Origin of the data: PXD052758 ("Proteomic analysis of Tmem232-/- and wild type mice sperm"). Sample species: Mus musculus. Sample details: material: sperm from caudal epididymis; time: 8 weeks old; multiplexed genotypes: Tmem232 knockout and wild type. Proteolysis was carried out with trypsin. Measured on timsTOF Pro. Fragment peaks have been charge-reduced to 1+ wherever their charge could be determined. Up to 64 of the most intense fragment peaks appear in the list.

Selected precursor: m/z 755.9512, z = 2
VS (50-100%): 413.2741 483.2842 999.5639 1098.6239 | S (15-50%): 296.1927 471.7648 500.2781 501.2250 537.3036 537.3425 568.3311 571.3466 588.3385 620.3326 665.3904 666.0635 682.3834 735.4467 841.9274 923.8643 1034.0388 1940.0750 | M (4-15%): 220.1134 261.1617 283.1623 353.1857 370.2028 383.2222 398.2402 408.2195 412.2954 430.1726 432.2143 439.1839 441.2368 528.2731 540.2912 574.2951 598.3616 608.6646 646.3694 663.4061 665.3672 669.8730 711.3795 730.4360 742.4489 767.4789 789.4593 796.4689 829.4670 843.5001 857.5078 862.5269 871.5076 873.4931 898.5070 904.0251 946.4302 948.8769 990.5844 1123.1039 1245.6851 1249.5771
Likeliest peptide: QIQIAQLFGVPVVV
Confidence: 0.70
Precursor neutral mass: 1509.888 Da
Ions assigned: int. VPV (296.1927); b3-NH3 (353.1857); b3 (370.2028); y4 (413.2741); b4 (483.2842); b5-NH3 (537.3036); b6-NH3 (665.3672); b6 (682.3834); b9 (999.5639); b10 (1098.6239)